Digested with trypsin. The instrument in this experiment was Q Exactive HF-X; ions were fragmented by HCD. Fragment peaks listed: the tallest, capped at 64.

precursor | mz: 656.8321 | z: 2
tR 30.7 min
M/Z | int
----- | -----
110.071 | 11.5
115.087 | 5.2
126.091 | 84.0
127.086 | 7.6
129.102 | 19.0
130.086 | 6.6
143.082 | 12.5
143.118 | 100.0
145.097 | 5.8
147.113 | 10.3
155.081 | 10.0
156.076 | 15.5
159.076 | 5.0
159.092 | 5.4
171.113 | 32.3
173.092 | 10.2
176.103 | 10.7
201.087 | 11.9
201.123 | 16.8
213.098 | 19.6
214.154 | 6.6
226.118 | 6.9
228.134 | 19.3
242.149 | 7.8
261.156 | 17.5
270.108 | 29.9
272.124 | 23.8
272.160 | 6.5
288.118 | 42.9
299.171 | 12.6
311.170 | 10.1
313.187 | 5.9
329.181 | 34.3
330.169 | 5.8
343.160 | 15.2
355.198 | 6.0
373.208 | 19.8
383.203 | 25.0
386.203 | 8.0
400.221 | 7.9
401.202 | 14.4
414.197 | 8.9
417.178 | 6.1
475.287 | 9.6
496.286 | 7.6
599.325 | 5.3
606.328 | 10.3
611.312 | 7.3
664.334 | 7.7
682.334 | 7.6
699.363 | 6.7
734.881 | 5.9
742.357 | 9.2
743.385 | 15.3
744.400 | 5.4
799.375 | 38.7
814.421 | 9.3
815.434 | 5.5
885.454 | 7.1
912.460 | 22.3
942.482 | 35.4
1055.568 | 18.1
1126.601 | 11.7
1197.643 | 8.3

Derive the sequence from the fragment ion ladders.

Precursor at m/z 656.8321 and 2+, hence neutral mass 1311.650 Da.

For the y series, read from the C-terminus and start from water plus a proton (19.018):
y1 156.076: +137.058 = H
y2 213.098: +57.022 = G
y? 383.203: +170.105 = a gap that could be A + V, or G + L/I
y? 496.286: +113.083 = L/I
y? 611.312: +115.026 = D
y? 742.357: +131.045 = M
y? 799.375: +57.018 = G
y? 912.460: +113.085 = L/I
Last y -> MH+ (whole peptide): 400.20 = an unassigned stretch

b ions, from the N-terminus, starting at a proton (1.007):
b2 173.092: +172.085 = a gap that could be A + T
b3 288.118: +115.026 = D
b4 401.202: +113.084 = L/I

What the steps support is [172.085]DLLGMDL[170.105]GH; they leave the rest open. Mass does not tell L from I, so L stands for either.

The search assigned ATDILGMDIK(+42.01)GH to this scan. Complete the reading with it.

172.085: AT, 172.085 by calculation
170.105: K(+42.01), 170.106 by calculation
Total: 1311.649 Da calculated, 1311.650 Da from the precursor.

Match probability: 0.99
Ion assignments:
- 156.076: y1
- 213.098: y2
- 383.203: y3
- 496.286: y4
- 611.312: y5
- 742.357: y6
- 799.375: y7
- 912.460: y8
- 173.092: b2
- 288.118: b3
- 401.202: b4
- 155.081: b2-H2O
- 270.108: b3-H2O
- 145.097: a2
- 373.208: a4
- 417.178: int(LGMD)
- 110.071: immonium H
- 126.091: immonium K(ac)-NH3
- 143.118: immonium K(ac)